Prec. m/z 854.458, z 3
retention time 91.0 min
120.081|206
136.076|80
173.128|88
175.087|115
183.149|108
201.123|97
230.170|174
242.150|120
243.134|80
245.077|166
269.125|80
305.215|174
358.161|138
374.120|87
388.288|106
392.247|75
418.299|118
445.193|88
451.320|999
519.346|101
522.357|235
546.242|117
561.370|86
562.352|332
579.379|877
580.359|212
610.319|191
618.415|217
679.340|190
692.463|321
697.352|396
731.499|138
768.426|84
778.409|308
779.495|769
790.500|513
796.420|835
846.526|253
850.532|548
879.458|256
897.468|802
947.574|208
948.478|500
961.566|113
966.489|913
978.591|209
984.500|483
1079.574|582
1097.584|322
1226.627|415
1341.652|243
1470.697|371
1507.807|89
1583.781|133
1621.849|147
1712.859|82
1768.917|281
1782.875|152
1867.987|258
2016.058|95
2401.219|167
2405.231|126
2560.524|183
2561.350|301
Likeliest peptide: (+304.21)-SSMSVTSLEDELQASIQK(+304.21)
Confidence: firm
PTMs: a TMTpro tag on the N-terminus and a TMTpro tag on K18 | Theoretical neutral mass: 2560.3551 Da | Intensity explained: 72% | Bond coverage: 16 of 17 | Protein: Sidoreflexin (Sfxn1, A0A8I6AC07) | Measured neutral mass: 2560.352 Da
Assignments: 173.128 = internal-VT-CO; 201.123 = internal-VT; 242.150 = internal-LQ; 243.134 = internal-LE; 245.077 = internal-ED; 305.215 = whole tag; 358.161 = internal-LED; 374.120 = internal-EDE; 392.247 = b1; 445.193 = internal-SLED; 451.320 = y1; 561.370 = y2-H2O; 562.352 = y2-NH3; 579.379 = y2; 610.319 = b3; 679.340 = b4-H2O; 692.463 = y3; 697.352 = b4; 768.426 = a5; 778.409 = b5-H2O; 779.495 = y4; 796.420 = b5; 850.532 = y5; 879.458 = b6-H2O; 897.468 = b6; 961.566 = y6-NH3; 966.489 = b7-H2O; 978.591 = y6; 984.500 = b7; 1079.574 = b8-H2O; 1097.584 = b8; 1226.627 = b9; 1341.652 = b10; 1470.697 = b11; 1583.781 = b12; 1782.875 = b14; 2561.350 = parent

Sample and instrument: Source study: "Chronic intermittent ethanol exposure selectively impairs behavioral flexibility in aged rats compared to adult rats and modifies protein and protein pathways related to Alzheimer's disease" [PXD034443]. This one is from Rattus norvegicus. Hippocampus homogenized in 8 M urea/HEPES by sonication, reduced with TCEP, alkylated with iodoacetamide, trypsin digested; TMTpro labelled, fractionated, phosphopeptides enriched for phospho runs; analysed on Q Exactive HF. The sample: material: hippocampus; time: young adult (8 weeks old at start); tmt mix: ethanol gavage and water gavage rats; fraction: 22. The protease here was trypsin. Acquisition was done on Q Exactive HF.